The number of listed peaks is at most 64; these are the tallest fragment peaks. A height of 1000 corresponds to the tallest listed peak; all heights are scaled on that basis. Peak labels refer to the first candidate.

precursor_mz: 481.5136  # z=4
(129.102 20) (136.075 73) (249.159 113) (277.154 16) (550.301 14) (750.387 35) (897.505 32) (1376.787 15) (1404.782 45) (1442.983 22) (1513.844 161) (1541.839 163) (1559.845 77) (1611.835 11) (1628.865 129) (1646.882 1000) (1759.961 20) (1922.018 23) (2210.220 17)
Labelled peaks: 897.51 y7 | 1646.88 y14 | 1759.96 y15 | 277.15 b2 | 1628.87 y14-H2O | 249.16 a2 | 136.08 immonium Y
Rank 1: YIPNRGPLDKWRALHS (weak)
Precursor neutral mass: 1922.025 Da

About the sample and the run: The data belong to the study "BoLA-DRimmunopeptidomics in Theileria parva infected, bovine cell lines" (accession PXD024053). The sample is from Bos taurus. The peptides were analyzed without enzymatic digestion.